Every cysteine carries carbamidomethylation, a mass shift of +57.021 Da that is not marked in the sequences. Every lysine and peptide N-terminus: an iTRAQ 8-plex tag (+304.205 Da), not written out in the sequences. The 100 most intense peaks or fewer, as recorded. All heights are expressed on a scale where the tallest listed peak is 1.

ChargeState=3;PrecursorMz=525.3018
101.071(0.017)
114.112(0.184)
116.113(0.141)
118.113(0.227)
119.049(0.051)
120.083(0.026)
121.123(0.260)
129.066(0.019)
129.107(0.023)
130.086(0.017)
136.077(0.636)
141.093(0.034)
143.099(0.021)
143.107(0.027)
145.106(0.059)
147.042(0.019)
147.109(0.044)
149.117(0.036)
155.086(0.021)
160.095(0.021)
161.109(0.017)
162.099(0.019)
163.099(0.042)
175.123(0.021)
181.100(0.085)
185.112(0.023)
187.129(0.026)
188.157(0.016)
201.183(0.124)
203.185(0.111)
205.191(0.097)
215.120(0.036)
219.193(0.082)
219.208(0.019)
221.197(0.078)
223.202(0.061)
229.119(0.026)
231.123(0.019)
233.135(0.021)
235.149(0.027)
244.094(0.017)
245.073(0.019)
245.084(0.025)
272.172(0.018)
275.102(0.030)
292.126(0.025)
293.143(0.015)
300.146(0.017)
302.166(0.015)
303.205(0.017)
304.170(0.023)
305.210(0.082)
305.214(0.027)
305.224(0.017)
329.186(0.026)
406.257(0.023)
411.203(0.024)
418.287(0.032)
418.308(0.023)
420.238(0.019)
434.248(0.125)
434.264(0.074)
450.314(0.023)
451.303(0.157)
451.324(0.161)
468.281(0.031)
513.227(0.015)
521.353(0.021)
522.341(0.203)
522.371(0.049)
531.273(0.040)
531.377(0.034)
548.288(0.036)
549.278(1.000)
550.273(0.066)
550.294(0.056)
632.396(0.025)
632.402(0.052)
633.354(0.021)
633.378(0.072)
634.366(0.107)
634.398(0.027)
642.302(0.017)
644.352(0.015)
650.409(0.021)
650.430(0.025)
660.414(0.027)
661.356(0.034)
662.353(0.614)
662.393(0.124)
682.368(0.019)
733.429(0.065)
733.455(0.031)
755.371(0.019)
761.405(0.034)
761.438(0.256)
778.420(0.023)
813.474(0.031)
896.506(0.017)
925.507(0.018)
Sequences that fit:
  EDLVYQAK, probability 99%
Mods: only the fixed ones | Chemical formula: C57[13C]14H116N16[15N]2O21 | Calculated monoisotopic mass: 1572.8973 Da | Share of listed intensity explained: 56% | Bonds covered: 7 of 7 | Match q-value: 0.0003 | Protein: 14-3-3 domain-containing protein (YWHAE, A0ABI8AMK1) | Position in protein: 5-12 | Species: Felis catus | Order not fixed by the main ion series: none
Peak identities:
549.278 b2
136.077 Imm-Y
662.353 b3
761.438 b4
118.113 tag reporter
522.341 y2
114.112 tag reporter
451.324 y1
116.113 tag reporter
434.248 b1
634.366 a3
305.210 cleaved tag
633.378 y3-NH3
531.273 b2-H2O
813.474 y4
632.396 y3-H2O
292.126 int. YQ
406.257 a1
650.409 y3
101.071 Imm-Q
644.352 b3-H2O

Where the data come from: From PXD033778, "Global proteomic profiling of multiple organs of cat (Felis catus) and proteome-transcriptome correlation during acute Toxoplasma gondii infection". Material from Felis catus was analysed. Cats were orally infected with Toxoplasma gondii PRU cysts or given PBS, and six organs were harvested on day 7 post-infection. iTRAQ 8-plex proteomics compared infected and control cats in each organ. Experimental condition: time: 7 days post-infection. For digestion, trypsin was used. Spectra from TripleTOF 5600.